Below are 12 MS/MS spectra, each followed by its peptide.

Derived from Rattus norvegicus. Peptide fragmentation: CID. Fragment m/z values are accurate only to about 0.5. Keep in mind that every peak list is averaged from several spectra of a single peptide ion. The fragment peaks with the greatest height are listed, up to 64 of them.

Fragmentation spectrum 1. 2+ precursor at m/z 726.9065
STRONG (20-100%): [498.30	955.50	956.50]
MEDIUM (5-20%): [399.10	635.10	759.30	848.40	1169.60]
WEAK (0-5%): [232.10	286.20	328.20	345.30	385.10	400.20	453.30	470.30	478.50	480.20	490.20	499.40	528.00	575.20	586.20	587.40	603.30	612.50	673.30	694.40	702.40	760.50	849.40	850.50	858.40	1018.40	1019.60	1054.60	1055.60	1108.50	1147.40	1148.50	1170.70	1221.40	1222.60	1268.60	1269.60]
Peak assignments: 955.50: y9+; 956.50: y9+ iso1; 498.30: b5+; 635.10: y12++; 848.40: b9-H2O+; 399.10: b4+; 1169.60: y11+; 759.30: y7+; 470.30: a5+; 1054.60: y10+; 849.40: b9-H2O+ iso1; 499.40: b5+ iso1; 1170.70: y11+ iso1; 480.20: b5-H2O+; 478.50: y9++; 232.10: y2+; 694.40: b7+; 1055.60: y10+ iso1; 400.20: b4+ iso1; 702.40: y6+
Matches: {"AIVDVPVGDELLGR": "99%"}
Mods: none

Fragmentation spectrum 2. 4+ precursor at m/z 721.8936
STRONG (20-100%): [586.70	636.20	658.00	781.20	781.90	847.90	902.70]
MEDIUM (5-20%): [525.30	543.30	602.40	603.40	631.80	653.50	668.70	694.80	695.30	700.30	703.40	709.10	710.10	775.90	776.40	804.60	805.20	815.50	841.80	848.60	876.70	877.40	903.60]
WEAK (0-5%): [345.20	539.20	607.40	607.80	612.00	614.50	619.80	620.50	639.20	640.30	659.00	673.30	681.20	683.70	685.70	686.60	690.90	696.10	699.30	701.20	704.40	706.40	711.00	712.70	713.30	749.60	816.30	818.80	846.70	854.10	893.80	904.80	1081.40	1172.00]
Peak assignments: 847.90: y26+++; 781.90: y24+++; 902.70: y18++; 602.40: y18+++; 804.60: y16++; 876.70: y27+++; 525.30: b6-H2O+; 345.20: b4+; 1081.40: b12+; 854.10: y17++
Matches: {"AGESPTPAGNAQPVGALKPIGNAKPAETLK": "99%"}
Mods: none

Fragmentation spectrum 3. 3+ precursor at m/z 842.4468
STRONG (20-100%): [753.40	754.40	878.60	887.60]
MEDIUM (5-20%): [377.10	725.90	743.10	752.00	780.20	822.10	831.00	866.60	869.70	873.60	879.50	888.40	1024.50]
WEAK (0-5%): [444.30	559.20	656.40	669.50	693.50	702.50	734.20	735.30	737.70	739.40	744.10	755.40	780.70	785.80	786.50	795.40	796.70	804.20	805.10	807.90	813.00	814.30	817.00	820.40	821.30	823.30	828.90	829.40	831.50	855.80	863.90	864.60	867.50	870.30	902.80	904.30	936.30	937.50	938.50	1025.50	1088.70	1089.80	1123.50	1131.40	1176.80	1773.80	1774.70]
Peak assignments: 887.60: b17++; 878.60: b17-H2O++; 822.10: b16-H2O++; 752.00: b14++; 831.00: b16++; 866.60: y18-H2O++; 743.10: b14-H2O++; 795.40: b15++; 786.50: b15-H2O++; 702.50: b13++; 1773.80: b17+; 693.50: b13-H2O++; 1774.70: b17+ iso1; 444.30: y4+
Matches: {"FSLYQHQGGLGSQVSALPPNGLVR": "90%"}
Mods: none

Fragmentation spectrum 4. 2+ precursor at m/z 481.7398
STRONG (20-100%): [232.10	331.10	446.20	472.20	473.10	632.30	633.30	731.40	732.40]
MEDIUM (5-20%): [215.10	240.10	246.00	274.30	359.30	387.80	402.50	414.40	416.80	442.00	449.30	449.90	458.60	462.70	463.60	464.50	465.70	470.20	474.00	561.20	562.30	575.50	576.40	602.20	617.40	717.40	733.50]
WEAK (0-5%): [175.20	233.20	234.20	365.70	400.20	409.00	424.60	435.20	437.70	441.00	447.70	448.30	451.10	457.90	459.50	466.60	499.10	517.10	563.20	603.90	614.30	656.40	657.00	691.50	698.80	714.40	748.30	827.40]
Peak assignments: 632.30: y6+; 731.40: y7+; 232.10: b2+; 446.20: y4+ or y8++; 633.30: y6+ iso1; 732.40: y7+ iso1; 331.10: b3+; 575.50: y5+; 717.40: b7+; 359.30: y3+; 499.10: b5-H2O+; 714.40: y7-NH3+; 175.20: y1+; 614.30: y6-H2O+
Matches: {"AC[+57.0215]VGESLAR": "99%"}
Mods: carbamidomethylation on C2

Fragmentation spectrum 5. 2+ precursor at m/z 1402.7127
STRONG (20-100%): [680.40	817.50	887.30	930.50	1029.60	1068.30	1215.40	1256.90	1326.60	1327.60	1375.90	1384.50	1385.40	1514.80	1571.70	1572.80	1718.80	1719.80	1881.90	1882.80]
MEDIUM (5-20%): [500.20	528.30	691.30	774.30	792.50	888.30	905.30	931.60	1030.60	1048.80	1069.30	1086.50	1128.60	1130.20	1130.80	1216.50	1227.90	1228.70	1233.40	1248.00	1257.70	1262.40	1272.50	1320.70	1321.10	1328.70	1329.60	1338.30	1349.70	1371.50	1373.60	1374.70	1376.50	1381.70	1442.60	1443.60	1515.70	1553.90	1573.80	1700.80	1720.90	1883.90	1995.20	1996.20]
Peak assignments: 1571.70: y15+; 1326.60: y12+; 1718.80: y16+; 1572.80: y15+ iso1; 1881.90: y17+; 1719.80: y16+ iso1; 1327.60: y12+ iso1; 1882.80: y17+ iso1; 1256.90: y23++; 930.50: y8+; 1068.30: b9-H2O+; 1029.60: y9+; 680.40: y6+; 817.50: y7+; 1215.40: b10-H2O+; 1514.80: y14+; 1373.60: b12-H2O+; 1069.30: b9-H2O+ iso1; 1995.20: y18+; 905.30: b8-H2O+; 1338.30: y24++; 1030.60: y9+ iso1; 1996.20: y18+ iso1; 528.30: b5-H2O+; 1130.20: y20++; 1515.70: y14+ iso1; 1700.80: y16-H2O+; 691.30: b6-H2O+; 1374.70: b12-H2O+ iso1; 1216.50: b10-H2O+ iso1; 1233.40: b10+; 1553.90: y15-H2O+; 792.50: b7-H2O+; 931.60: y8+ iso1; 1048.80: y19++; 1086.50: b9+; 1272.50: b11-H2O+; 1128.60: y10+
Matches: {"EYGPVYTLYFGTSPTVVLHGYDVVK": "99%"}
Mods: none

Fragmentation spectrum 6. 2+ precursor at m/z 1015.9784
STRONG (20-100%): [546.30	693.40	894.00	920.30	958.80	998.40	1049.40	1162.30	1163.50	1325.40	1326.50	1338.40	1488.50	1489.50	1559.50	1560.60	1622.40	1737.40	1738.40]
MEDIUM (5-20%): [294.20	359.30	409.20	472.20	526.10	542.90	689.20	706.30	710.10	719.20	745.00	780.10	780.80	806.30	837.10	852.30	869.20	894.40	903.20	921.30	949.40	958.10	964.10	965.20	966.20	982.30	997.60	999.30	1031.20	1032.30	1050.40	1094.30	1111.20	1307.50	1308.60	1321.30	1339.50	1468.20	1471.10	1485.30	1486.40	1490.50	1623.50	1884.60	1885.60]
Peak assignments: 1325.40: y10+; 1488.50: y11+; 1162.30: y9+; 1737.40: b14+; 1049.40: y8+; 1326.50: y10+ iso1; 920.30: y7+; 1489.50: y11+ iso1; 1559.50: y12+; 1738.40: b14+ iso1; 693.40: y5+; 1622.40: b13+; 1338.40: b11+; 894.00: y14++; 1163.50: y9+ iso1; 546.30: y4+; 1560.60: y12+ iso1; 852.30: b7-NH3+; 869.20: b7+; 706.30: b6+; 806.30: y6+; 1623.50: b13+ iso1; 1884.60: b15+; 689.20: b6-NH3+; 965.20: b8-NH3+; 1050.40: y8+ iso1; 409.20: y3+; 921.30: y7+ iso1; 780.10: y12++; 837.10: y13++; 542.90: b5+; 982.30: b8+; 1485.30: b12+; 294.20: y2+; 1339.50: b11+ iso1; 745.00: y11++; 903.20: y7-NH3+; 949.40: y15-H2O++; 1111.20: b9+; 1885.60: b15+ iso1; 1094.30: b9-NH3+; 472.20: b4+; 526.10: b5-NH3+; 1308.60: y10-NH3+; 1486.40: b12+ iso1; 1321.30: b11-NH3+; 964.10: b8-H2O+; 1307.50: y10-H2O+; 966.20: b8-NH3+ iso1
Matches: {"DENLAYYIENLFHDFK": "99%"}
Mods: none

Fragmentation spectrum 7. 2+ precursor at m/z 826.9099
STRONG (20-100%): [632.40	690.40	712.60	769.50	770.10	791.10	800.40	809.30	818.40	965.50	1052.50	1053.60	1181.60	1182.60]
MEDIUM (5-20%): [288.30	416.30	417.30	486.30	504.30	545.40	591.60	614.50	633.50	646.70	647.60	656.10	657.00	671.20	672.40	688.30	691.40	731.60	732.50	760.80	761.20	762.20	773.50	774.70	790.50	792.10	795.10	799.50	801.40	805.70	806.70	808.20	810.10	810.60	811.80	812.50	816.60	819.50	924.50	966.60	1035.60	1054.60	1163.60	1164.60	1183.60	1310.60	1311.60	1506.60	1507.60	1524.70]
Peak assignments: 769.50: y13++; 818.40: y7+; 1052.50: y9+; 632.40: y5+; 1181.60: y10+; 1053.60: y9+ iso1; 965.50: y8+; 712.60: y12++; 1182.60: y10+ iso1; 800.40: y7-H2O+; 1310.60: y11+; 416.30: y3+; 656.10: y11++; 731.60: y6+; 966.60: y8+ iso1; 591.60: y10++; 633.50: y5+ iso1; 1311.60: y11+ iso1; 545.40: y4+; 1164.60: y10-NH3+; 1506.60: b13+; 732.50: y6+ iso1; 819.50: y7+ iso1; 1163.60: y10-H2O+; 1035.60: y9-NH3+; 1507.60: b13+ iso1; 671.20: b6-NH3+; 688.30: b6+; 417.30: y3+ iso1
Matches: {"DNLEESFSVSELRK": "99%"}
Mods: none

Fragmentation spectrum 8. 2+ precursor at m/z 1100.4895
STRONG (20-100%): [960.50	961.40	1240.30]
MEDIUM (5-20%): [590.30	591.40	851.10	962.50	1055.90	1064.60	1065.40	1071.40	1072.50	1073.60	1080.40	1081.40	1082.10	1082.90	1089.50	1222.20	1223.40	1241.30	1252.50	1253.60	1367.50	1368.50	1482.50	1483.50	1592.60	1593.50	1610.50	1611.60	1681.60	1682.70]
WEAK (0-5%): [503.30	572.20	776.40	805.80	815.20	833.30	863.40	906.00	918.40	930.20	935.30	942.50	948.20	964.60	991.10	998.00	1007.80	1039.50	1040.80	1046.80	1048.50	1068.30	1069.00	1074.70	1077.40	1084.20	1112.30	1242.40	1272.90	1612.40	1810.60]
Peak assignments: 960.50: y8+; 961.40: y8+ iso1; 1240.30: b10+; 1071.40: y9-H2O+; 590.30: y5+ or b5+; 1610.50: y13+ or b13+; 1241.30: b10+ iso1; 1482.50: y12+; 1072.50: y9-H2O+ iso1; 1483.50: y12+ iso1; 1367.50: y11+; 1222.20: b10-H2O+; 1252.50: y10+; 1681.60: y14+; 1682.70: y14+ iso1; 1089.50: y9+; 1253.60: y10+ iso1; 1368.50: y11+ iso1; 833.30: b7+; 776.40: y6+; 948.20: b8+; 930.20: b8-H2O+; 942.50: y8-H2O+; 863.40: y7+; 503.30: y4+; 815.20: b7-H2O+
Matches: {"EFLEAQDDYEPSWSLQDK": "99%"}
Mods: none

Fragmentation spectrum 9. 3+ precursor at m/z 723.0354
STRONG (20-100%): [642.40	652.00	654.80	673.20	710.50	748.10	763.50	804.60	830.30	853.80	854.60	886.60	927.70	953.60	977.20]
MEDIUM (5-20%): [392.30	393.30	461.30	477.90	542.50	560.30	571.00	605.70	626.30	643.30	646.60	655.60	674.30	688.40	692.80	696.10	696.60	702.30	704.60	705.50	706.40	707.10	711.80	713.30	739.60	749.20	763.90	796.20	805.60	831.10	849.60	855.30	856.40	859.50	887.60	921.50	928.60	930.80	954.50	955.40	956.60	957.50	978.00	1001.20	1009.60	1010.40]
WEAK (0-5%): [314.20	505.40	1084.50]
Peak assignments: 977.20: y18++; 927.70: y17++; 748.10: y14++; 804.60: y15++; 853.80: y16++; 642.40: y6+; 710.50: y13-H2O++; 953.60: b18++; 652.00: y18+++; 654.80: y12++; 763.50: b14++; 673.20: b6+; 560.30: b5+; 626.30: y11++; 674.30: b6+ iso1; 643.30: y6+ iso1; 707.10: b13++; 859.50: b8+; 461.30: b4+; 314.20: b3+
Matches: {"DVVFVIGEGEDHDIPIGIDK": "99%"}
Mods: none

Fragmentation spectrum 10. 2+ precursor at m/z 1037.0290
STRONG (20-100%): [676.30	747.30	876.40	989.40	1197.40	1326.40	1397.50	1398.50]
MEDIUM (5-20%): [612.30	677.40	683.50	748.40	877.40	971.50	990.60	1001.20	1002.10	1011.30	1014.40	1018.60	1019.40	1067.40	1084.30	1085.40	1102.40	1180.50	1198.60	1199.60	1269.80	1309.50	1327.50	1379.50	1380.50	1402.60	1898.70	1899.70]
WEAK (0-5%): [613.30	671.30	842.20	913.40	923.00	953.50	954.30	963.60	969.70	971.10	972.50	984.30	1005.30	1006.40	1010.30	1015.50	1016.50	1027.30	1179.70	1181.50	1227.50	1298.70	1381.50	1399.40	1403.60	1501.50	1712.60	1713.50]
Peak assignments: 676.30: y5+; 1397.50: b13+; 747.30: y6+; 876.40: y7+; 1326.40: b12+; 1398.50: b13+ iso1; 1197.40: b11+; 989.40: y8+; 1898.70: b17+; 677.40: y5+ iso1; 1327.50: b12+ iso1; 1198.60: b11+ iso1; 1084.30: b10+; 748.40: y6+ iso1; 1899.70: b17+ iso1; 877.40: y7+ iso1; 1380.50: b13-NH3+; 971.50: b9+; 1402.60: y12+; 990.60: y8+ iso1; 1309.50: b12-NH3+; 1102.40: y9+; 1180.50: b11-NH3+; 1067.40: b10-NH3+; 1379.50: b13-H2O+; 1712.60: b16+; 1381.50: b13-NH3+ iso1; 1298.70: a12+; 954.30: b9-NH3+; 1403.60: y12+ iso1; 923.00: y16++; 1179.70: b11-H2O+; 953.50: b9-H2O+; 1181.50: b11-NH3+ iso1; 842.20: b8+; 671.30: b6+; 1713.50: b16+ iso1
Matches: {"DILMVVGNEIIEAPM[+15.9949]AWR": "99%"}
Mods: oxidation on M15

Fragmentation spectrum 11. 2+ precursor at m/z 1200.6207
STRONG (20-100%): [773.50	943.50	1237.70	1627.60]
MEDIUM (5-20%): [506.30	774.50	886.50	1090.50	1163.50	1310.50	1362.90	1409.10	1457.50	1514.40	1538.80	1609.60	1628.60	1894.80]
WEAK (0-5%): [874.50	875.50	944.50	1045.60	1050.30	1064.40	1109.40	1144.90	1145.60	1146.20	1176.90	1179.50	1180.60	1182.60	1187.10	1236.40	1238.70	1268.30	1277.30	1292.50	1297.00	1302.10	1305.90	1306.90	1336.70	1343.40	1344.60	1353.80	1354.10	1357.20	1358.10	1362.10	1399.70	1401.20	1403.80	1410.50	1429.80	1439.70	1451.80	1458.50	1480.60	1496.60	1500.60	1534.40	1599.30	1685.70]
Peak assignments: 773.50: y7+; 1627.60: b14+; 943.50: y9+; 1237.70: y11+; 1090.50: y10+; 1457.50: b12+; 1609.60: b14-H2O+; 1163.50: b10+; 1628.60: b14+ iso1; 1310.50: b11+; 1894.80: b17+; 886.50: y8+; 774.50: y7+ iso1; 506.30: y4+; 1538.80: y14+; 1336.70: y12+; 1145.60: b10-H2O+; 1496.60: b13-H2O+; 1292.50: b11-H2O+; 1439.70: b12-H2O+; 1451.80: y13+; 944.50: y9+ iso1; 1238.70: y11+ iso1; 1064.40: b9+; 1685.70: y15+; 1458.50: b12+ iso1
Matches: {"ELLLDMFSDVFFGIPAVLMSR": "99%"}
Mods: none

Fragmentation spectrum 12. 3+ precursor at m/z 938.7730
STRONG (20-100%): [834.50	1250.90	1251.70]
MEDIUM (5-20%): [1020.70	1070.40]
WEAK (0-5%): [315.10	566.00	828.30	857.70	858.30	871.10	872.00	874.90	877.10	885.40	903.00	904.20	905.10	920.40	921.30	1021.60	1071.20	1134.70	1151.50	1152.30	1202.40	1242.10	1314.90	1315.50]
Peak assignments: 1250.90: y20++; 1020.70: y16++; 1070.40: y17++; 857.70: y21+++; 1314.90: y22++; 877.10: y22+++; 1151.50: y18++; 315.10: b4+
Matches: {"DAGAPTYVYEYQYYPSFSSPQRPK": "90%"}
Mods: none